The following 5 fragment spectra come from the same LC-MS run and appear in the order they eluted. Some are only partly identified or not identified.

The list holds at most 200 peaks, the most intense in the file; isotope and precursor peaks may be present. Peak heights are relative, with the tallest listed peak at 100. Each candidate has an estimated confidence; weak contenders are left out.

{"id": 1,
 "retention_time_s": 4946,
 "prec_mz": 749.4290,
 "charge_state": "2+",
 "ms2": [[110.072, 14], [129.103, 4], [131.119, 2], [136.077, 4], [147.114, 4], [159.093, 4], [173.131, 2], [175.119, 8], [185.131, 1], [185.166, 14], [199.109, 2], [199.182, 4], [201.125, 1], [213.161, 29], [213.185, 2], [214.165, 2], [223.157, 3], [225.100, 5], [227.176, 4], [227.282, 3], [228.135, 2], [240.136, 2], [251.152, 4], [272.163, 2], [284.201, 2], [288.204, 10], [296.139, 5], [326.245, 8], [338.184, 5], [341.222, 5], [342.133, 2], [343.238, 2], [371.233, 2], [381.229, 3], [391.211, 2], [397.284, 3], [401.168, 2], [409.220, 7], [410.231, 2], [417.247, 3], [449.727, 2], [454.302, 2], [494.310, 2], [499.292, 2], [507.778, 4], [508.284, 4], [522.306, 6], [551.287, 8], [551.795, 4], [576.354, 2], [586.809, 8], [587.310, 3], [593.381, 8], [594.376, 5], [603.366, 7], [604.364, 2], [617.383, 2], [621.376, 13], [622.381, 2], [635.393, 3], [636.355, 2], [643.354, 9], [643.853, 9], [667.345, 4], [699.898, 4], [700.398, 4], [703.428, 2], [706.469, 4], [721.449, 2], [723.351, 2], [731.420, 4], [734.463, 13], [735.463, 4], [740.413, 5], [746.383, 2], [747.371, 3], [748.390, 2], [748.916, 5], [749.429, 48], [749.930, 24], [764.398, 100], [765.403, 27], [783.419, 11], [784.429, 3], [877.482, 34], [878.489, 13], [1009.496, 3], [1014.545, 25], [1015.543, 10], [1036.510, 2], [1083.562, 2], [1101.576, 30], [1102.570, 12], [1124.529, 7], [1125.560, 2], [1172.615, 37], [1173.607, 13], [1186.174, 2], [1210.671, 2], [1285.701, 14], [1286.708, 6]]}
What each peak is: 175.12 [y1 +R], 288.20 [y2 +L], 417.25 [y3 +E], 667.35 [y5 +SY], 764.40 [y6 +P], 877.48 [y7 +L], 1014.55 [y8 +H], 507.78 [y8²⁺], 1101.58 [y9 +S], 551.29 [y9²⁺], 1172.62 [y10 +A], 586.81 [y10²⁺], 1285.70 [y11 +I], 643.35 [y11²⁺], 699.90 [y12²⁺ +L], 213.16 [b2 +VL], 326.25 [b3 +I], 397.28 [b4 +A], 621.38 [b6 +SH], 734.46 [b7 +L], 746.38 [y6-H2O], 747.37 [y6-NH3], 1083.56 [y9-H2O], 603.37 [b6-H2O], 185.17 [a2], 593.38 [a6], 706.47 [a7], 749.43 [p²⁺], 185.13 [int(IA)], 199.18 [int(LI-CO)], 223.16 [int(HL-CO)], 225.10 [int(SH)], 227.18 [int(LI)], 251.15 [int(HL)], 272.16 [int(IAS)], 296.14 [int(ASH)], 338.18 [int(SHL)], 409.22 [int(IASH)], 110.07 [imm(H)], 136.08 [imm(Y)], 214.17 [b2+i], 508.28 [y8²⁺+i], 587.31 [y10²⁺+i], 604.36 [b6-H2O+i], 622.38 [b6+i], 643.85 [y11²⁺+i], 700.40 [y12²⁺+i], 735.46 [b7+i], 749.93 [p²⁺+i], 765.40 [y6+i], 878.49 [y7+i], 1015.54 [y8+i], 1102.57 [y9+i], 1286.71 [y11+i]
Rank 1: VLIASHLPSYELR (0.99)
Mods: none
Molecular formula: C69H112N18O19
Theoretical neutral mass: 1496.8351 Da
Matched intensity: 81%
Bond coverage: 11 of 12
Source protein: Acetyl-CoA carboxylase 1 (ACACA, Q13085)
Cleavage: one end was not made by the enzyme

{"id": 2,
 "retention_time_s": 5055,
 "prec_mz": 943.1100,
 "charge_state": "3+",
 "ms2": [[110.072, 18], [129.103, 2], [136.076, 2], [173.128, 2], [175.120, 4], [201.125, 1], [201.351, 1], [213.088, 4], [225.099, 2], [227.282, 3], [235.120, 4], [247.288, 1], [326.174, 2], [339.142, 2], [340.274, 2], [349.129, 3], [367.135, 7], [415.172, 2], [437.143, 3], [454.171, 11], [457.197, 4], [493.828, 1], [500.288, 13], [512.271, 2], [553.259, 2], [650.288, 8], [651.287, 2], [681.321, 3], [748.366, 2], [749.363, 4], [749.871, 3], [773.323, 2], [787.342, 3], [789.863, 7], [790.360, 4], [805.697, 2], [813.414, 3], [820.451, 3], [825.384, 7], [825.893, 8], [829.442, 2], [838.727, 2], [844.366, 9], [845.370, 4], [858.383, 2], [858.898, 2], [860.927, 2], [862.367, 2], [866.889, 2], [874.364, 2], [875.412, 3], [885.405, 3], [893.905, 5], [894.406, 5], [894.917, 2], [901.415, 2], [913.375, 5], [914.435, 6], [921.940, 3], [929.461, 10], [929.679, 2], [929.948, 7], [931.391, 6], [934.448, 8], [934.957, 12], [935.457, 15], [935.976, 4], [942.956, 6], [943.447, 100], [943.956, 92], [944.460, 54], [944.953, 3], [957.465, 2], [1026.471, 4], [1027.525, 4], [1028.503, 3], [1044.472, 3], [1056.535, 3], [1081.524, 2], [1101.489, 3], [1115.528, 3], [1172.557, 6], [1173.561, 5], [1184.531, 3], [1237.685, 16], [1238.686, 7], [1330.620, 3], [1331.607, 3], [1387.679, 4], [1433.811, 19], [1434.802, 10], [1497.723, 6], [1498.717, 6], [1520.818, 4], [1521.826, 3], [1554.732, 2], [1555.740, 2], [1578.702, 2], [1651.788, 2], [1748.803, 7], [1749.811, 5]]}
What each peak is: 553.26 [y4], 681.32 [y5 +Q], 957.47 [y7 +LY], 1028.50 [y8 +A], 1115.53 [y9 +S], 1172.56 [y10 +G], 1497.72 [y13 +PDL], 749.36 [y13²⁺], 415.17 [b3 +[Carbamyl]-AYH], 773.32 [b7], 844.37 [b8 +A], 931.39 [b9 +S], 1044.47 [b10 +L], 1101.49 [b11 +G], 129.10 [y1-H2O], 913.38 [b9-H2O], 457.20 [b9-H2O²⁺], 1026.47 [b10-H2O], 1184.53 [b12-H2O], 110.07 [imm(H)], 136.08 [imm(Y)], 749.87 [y13²⁺+i], 845.37 [b8+i], 1173.56 [y10+i], 1498.72 [y13+i]
Rank 1: [Carbamyl]-AYHGDSVASLGTQPDLGSALYQENYK (0.60)

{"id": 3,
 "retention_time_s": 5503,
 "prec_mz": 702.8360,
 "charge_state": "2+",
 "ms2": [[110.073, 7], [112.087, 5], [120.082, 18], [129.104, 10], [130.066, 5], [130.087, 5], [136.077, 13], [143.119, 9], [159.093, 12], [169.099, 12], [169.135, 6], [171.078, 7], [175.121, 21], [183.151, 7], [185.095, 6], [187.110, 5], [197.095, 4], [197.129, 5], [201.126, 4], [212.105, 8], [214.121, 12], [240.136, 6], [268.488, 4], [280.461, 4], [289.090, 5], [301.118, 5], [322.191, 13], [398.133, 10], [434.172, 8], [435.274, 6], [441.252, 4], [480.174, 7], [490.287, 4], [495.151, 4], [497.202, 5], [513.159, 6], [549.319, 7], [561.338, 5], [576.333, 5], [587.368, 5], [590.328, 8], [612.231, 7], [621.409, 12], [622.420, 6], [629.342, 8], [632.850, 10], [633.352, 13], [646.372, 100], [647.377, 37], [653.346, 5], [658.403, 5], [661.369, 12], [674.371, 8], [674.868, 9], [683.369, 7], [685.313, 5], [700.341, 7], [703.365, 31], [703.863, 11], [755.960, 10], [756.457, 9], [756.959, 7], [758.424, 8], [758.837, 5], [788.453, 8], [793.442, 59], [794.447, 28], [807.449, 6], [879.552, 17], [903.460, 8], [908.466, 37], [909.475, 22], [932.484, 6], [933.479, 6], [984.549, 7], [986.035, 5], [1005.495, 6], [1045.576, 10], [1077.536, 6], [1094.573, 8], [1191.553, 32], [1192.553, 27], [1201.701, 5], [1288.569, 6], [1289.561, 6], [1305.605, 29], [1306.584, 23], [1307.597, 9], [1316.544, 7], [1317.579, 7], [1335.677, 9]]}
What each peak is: 175.12 [y1 +R], 322.19 [y2 +F], 435.27 [y3 +L], 549.32 [y4 +N], 646.37 [y5 +P], 793.44 [y6 +F], 908.47 [y7 +D], 1191.55 [y10 +N[Ammonia-loss]AD], 1305.61 [y11 +N], 214.12 [b2 +VN], 497.20 [b5 +N[Ammonia-loss]AD], 612.23 [b6 +D], 629.34 [y5-NH3], 1005.50 [y8-H2O], 1288.57 [y11-NH3], 197.10 [b2-NH3], 480.17 [b5-NH3], 212.11 [int(PN)], 398.13 [int(NN[Ammonia-loss]AD)], 112.09 [imm(R-NH3)], 120.08 [imm(F)], 647.38 [y5+i], 794.45 [y6+i], 909.48 [y7+i], 1192.55 [y10+i]
Rank 1: VNN[Ammonia-loss]ADDFPNLFR (0.70)

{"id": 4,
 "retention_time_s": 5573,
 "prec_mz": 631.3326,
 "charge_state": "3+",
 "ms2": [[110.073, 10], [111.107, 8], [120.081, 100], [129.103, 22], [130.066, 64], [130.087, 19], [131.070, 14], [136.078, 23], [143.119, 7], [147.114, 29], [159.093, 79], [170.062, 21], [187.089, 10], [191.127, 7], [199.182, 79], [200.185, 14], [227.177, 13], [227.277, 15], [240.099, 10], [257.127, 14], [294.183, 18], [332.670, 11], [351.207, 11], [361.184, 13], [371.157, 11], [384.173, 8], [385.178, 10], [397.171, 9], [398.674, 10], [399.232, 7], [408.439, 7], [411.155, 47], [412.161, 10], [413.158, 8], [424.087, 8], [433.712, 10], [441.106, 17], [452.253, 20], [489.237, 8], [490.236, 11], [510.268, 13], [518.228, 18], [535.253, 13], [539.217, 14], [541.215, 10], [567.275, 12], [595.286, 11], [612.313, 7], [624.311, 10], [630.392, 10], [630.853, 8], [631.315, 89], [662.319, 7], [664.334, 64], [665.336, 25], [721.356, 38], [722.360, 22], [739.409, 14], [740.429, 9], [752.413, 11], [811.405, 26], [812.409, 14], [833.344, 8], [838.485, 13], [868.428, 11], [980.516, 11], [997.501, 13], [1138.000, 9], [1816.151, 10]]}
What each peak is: 147.11 [y1 +K], 294.18 [y2 +F], 452.25 [y4 +SA], 721.36 [y6 +PD[Carbamidomethyl]], 361.18 [y6²⁺], 868.43 [y7 +F], 227.18 [b2 +II], 739.41 [b7], 838.49 [b8 +V], 129.10 [y1-H2O], 130.09 [y1-NH3], 199.18 [a2], 257.13 [int(QQ)], 120.08 [imm(F)], 159.09 [imm(W)], 200.19 [a2+i], 722.36 [y6+i]
Rank 1: IIQQAGQVWFPD[Carbamidomethyl]SAFK (0.60)

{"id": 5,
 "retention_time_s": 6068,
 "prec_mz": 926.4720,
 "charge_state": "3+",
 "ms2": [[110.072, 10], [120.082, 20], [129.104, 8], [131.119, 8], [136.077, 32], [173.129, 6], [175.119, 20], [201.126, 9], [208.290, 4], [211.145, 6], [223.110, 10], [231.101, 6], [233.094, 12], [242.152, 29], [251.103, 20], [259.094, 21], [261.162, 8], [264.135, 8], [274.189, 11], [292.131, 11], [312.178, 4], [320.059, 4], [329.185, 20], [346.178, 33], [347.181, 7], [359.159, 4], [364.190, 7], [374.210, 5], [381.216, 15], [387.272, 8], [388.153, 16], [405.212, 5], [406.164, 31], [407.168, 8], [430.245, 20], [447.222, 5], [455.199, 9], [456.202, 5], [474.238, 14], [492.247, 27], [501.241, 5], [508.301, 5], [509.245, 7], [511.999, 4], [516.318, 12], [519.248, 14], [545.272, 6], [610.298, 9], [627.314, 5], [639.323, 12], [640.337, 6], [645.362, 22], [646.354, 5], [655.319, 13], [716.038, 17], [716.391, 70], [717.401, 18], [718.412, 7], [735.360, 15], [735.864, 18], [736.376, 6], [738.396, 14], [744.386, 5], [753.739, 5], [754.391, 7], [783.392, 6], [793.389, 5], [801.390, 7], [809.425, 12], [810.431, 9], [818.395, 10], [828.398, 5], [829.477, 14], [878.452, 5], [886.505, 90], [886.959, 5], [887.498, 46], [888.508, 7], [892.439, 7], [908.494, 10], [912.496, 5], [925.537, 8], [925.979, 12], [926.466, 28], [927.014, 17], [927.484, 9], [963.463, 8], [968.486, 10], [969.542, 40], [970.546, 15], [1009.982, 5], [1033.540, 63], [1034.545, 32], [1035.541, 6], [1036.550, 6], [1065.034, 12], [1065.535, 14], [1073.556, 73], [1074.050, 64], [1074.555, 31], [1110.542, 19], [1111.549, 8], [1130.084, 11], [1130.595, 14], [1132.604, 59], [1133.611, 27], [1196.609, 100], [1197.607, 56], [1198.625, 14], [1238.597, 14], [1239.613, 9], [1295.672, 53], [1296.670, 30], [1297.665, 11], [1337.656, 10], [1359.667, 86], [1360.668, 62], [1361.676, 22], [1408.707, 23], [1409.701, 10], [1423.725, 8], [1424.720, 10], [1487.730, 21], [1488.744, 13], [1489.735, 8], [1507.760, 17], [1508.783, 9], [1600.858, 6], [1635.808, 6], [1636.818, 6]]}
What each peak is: 175.12 [y1 +R], 430.25 [y4 +TPG], 545.27 [y5 +D], 892.44 [y8 +D[Dehydrated]LH], 963.46 [y9 +A], 1110.54 [y10 +F], 1238.60 [y11 +Q], 1337.66 [y12 +V], 1408.71 [y13 +A], 1507.76 [y14 +V], 754.39 [y14²⁺], 1635.81 [y15 +Q], 886.96 [y16²⁺ +H], 968.49 [y17²⁺ +Y], 1073.56 [y19²⁺ +PI], 1130.08 [y20²⁺ +I], 259.09 [b2 +EE], 406.16 [b3 +F], 519.25 [b4 +L], 264.14 [y5-H2O²⁺], 809.43 [y15-H2O²⁺], 878.45 [y16-NH3²⁺], 1065.03 [y19-NH3²⁺], 388.15 [b3-H2O], 501.24 [b4-H2O], 627.31 [b10-NH3²⁺], 1423.73 [b12-NH3], 231.10 [a2], 374.21 [int(PIY)], 738.40 [int(PIYHQV)], 110.07 [imm(H)], 120.08 [imm(F)], 136.08 [imm(Y)], 407.17 [b3+i], 1065.54 [y19-NH3²⁺+i], 1074.05 [y19²⁺+i], 1074.56 [y19²⁺+2i], 1111.55 [y10+i], 1130.60 [y20²⁺+i], 1409.70 [y13+i], 1424.72 [b12-NH3+i], 1636.82 [y15+i]
Rank 1: EEFLIPIYHQVAVQFAD[Dehydrated]LHDTPGR (0.80); else EEFLIPIYHQVAVQFADLHD[Dehydrated]TPGR (0.05)
Source protein: Acetyl-CoA carboxylase 1 (ACACA, Q13085)

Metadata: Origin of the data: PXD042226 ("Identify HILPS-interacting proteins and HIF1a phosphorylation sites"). Source organism: Homo sapiens. Sample details: material: RNA pull-down eluate; treatment: bait: biotinylated antisense HILPS RNA (control). Digestion protease: trypsin. These are HCD spectra acquired on Q Exactive.